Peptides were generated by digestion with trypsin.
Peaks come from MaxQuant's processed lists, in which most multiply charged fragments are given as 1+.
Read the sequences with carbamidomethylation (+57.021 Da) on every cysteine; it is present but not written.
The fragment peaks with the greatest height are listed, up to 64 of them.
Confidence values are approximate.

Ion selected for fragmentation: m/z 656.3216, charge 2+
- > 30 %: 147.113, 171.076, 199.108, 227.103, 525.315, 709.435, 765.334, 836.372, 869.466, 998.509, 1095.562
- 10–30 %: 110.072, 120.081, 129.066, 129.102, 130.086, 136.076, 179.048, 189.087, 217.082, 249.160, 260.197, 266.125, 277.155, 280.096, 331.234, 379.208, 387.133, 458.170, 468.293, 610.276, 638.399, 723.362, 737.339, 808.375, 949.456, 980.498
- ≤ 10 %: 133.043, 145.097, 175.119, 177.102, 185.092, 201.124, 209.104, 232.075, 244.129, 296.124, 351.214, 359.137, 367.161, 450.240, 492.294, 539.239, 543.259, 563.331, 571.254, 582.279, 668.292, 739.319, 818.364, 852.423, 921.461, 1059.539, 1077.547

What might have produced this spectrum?
TDPECALGHALK
Confidence in the match: confident

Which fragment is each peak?
* 110.072 = Imm-H
* 129.102 = y1-H2O
* 130.086 = y1-NH3
* 133.043 = Imm-C(cam)
* 147.113 = y1
* 189.087 = a2
* 199.108 = PE-CO internal
* 209.104 = HA internal
* 217.082 = b2
* 227.103 = PE internal
* 232.075 = CA internal
* 260.197 = y2
* 266.125 = GHA internal
* 296.124 = b3-H2O
* 331.234 = y3
* 379.208 = ALGH internal
* 387.133 = PEC internal
* 458.170 = PECA internal
* 468.293 = y4
* 525.315 = y5
* 571.254 = PECAL internal
* 638.399 = y6
* 709.435 = y7
* 869.466 = y8
* 980.498 = y9-H2O
* 998.509 = y9
* 1077.547 = y10-H2O
* 1095.562 = y10

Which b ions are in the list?
b2.

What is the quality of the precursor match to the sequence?
Taking 656.3217 as the calculated m/z, the error equals -0.2 ppm.

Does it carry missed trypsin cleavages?
Missed sites: 0.